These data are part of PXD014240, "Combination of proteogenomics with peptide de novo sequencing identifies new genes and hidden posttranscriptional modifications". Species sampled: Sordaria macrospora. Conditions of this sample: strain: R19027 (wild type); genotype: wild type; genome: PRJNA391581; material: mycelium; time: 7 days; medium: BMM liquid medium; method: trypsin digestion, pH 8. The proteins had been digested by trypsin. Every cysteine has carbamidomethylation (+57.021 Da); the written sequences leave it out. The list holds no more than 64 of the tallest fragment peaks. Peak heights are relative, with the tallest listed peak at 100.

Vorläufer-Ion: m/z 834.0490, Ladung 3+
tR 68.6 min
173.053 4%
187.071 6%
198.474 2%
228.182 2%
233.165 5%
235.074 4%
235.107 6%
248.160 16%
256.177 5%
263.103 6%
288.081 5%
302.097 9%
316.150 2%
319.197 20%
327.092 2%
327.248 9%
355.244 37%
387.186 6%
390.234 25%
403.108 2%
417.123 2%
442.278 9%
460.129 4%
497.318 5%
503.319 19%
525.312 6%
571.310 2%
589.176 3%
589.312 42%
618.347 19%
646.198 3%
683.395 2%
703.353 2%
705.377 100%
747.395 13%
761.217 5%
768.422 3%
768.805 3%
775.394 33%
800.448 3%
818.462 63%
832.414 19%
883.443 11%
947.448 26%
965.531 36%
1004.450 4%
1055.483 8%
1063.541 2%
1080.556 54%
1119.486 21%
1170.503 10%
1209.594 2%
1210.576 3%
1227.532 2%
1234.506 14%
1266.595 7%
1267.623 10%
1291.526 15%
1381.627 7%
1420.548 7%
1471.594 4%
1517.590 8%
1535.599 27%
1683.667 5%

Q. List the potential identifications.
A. RVVSM(ox)WGDGDDGEDFLSDIAATK
Probability: 99%

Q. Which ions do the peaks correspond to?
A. [(187.071, "int. GE"), (228.182, "a2"), (235.074, "int. SM(ox)"), (235.107, "int. DF-CO"), (248.160, "y2"), (256.177, "b2"), (263.103, "int. DF"), (288.081, "int. DGD"), (302.097, "int. DGE"), (316.150, "int. LSD"), (319.197, "y3"), (327.248, "a3"), (355.244, "b3"), (387.186, "int. SDIA"), (390.234, "y4"), (403.108, "int. DGDD"), (417.123, "int. DDGE"), (442.278, "b4"), (503.319, "y5"), (525.312, "b5-CH4SO"), (589.312, "b5"), (618.347, "y6"), (705.377, "y7"), (747.395, "a6"), (775.394, "b6"), (800.448, "y8-H2O"), (818.462, "y8"), (832.414, "b7"), (883.443, "b8-CH4SO"), (947.448, "b8"), (965.531, "y9"), (1004.450, "b9"), (1055.483, "b10-CH4SO"), (1063.541, "y10-NH3"), (1080.556, "y10"), (1119.486, "b10"), (1209.594, "y11"), (1227.532, "b12-CH4SO"), (1234.506, "b11"), (1291.526, "b12"), (1517.590, "b14-H2O"), (1535.599, "b14")]

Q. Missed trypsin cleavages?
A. The count is 1, after R1.

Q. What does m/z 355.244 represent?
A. The m/z 355.244 peak is b3, meaning the first 3 residues (RVV), charge 1+.

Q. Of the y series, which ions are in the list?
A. y2, y3, y4, y5, y6, y7, y8, y9, y10 and y11.